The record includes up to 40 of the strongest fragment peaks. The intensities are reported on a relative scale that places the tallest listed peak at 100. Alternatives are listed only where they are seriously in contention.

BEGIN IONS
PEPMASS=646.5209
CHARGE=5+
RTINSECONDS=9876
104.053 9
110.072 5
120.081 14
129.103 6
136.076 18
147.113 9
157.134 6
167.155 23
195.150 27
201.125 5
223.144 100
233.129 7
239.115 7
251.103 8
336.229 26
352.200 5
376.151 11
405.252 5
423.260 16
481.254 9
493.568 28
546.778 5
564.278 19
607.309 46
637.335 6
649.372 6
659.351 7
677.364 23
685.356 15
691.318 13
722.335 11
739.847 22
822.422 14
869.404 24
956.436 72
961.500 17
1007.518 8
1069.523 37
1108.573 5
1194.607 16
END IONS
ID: HTLPDLPYDYGALEPHISAEIM[+15.9949]QLHHSK
ID confidence: 0.90
Monoisotopic mass: 3227.5710 Da
Mass error: -0.9 ppm
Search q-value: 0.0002
Order not fixed by the main ion series: H1-T2, P4-D5, P7-Y10, G11-E14, P15-S27
Peak labels: 104.053 -> immonium M, 110.072 -> immonium H, 129.103 -> y1-H2O, 136.076 -> immonium Y, 147.113 -> y1, 239.115 -> b2, 352.200 -> b3, 564.278 -> b5, 649.372 -> a6, 659.351 -> b6-H2O, 677.364 -> b6, 822.422 -> y14++, 1007.518 -> y18++

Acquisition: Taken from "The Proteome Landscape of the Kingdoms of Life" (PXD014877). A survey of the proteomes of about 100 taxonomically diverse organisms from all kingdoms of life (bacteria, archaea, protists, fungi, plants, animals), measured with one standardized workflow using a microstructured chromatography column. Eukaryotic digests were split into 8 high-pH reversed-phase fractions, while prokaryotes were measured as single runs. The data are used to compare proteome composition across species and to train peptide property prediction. Sample conditions: organism: Gallus gallus; fraction: high-pH fraction 7. Enzymatic digestion was performed using trypsin. Acquisition details: instrument Q Exactive, fragmentation HCD.